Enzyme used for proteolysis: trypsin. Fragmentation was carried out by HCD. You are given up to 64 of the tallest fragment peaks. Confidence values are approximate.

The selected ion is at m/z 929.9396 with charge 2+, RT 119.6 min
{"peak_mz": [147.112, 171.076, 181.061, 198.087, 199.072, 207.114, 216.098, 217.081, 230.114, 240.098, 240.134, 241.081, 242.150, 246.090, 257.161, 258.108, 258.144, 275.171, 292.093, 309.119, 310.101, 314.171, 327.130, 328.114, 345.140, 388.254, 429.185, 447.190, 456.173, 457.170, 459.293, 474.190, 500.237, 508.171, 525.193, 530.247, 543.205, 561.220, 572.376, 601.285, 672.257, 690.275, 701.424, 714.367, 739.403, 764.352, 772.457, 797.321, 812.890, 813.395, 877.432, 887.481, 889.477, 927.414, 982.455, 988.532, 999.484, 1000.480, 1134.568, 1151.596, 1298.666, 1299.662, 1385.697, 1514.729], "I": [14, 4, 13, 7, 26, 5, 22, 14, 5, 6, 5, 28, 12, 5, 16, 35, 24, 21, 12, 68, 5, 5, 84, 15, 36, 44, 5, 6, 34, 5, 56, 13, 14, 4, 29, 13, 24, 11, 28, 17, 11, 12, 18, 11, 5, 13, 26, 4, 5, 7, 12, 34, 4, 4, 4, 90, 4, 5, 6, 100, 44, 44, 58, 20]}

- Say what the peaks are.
  y1 147.112, y2 275.171, y3 388.254, y4 459.293, y5 572.376, y6 701.424, y7 772.457, y8 887.481, y9 988.532, y10 1151.596, y11 1298.666, y12 1385.697, y13 1514.729, b2 217.081, b3 345.140, b4 474.190, b5 561.220, y2-H2O 257.161, y2-NH3 258.144, y10-NH3 1134.568, y14-H2O++ 812.890, y14-NH3++ 813.395, b2-H2O 199.072, b3-H2O 327.130, b3-NH3 328.114, b4-H2O 456.173, b5-H2O 543.205, b6-H2O 690.275, int(SQ-H2O) 198.087, int(SQ) 216.098, int(QE-CO) 230.114, int(QE-H2O) 240.098, int(LQ) 242.150, int(QE) 258.108, int(AEL) 314.171, y11 iso1 1299.662

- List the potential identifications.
  ESQESFYTDAELALQK
Est. probability: 0.99

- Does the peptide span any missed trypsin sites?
  None.

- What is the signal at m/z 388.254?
  The identity of the m/z 388.254 peak is y3: the last 3 residues (LQK), charge 1+.

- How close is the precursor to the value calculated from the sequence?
  The theoretical value, m/z 929.9389, yields a relative error of +0.8 ppm.

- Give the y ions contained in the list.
  y1, y2, y3, y4, y5, y6, y7, y8, y9, y10, y11, y12 and y13.